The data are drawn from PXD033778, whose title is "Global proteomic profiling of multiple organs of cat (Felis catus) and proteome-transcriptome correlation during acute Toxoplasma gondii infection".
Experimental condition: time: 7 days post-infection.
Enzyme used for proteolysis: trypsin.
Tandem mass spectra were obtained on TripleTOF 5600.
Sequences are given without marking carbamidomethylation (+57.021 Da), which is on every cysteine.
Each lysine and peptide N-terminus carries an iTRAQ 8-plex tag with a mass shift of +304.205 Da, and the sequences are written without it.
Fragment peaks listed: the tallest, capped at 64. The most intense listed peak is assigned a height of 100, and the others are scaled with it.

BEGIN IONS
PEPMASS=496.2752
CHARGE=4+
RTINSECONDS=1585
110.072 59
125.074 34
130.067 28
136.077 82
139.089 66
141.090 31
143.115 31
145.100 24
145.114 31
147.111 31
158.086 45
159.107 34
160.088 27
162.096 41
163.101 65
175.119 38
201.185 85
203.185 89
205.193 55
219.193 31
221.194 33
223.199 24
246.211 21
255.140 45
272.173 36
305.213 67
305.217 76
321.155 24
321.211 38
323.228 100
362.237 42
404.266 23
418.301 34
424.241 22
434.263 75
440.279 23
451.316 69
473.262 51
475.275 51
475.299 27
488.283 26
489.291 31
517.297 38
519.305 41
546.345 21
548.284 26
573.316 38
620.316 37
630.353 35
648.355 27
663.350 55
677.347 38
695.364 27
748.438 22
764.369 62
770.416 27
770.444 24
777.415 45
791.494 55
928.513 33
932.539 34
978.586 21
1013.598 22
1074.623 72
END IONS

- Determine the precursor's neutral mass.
  1981.072 Da. Working: subtract the proton mass 1.00728 from the m/z, then multiply by 4.

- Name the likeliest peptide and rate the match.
  ETQNMPWSKPR
Assignment confidence: very high

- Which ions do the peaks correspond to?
  175.119	y1
272.173	y2
791.494	y4
489.291	y5(2+)
1074.623	y6
434.263	b1
663.350	b3
777.415	b4
255.140	y2-NH3
517.297	b2-H2O
305.213	tag ion

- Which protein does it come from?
  Mitochondrial import inner membrane translocase subunit TIM23 (LOC101094135, A0ABI7WRA7), residues 110 to 120.

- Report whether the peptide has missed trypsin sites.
  Zero missed sites.

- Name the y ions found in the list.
  y1, y2, y4, y5 and y6.

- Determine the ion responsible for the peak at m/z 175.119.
  The peak at m/z 175.119 comes from y1, that is, the last residue (R), charge 1+.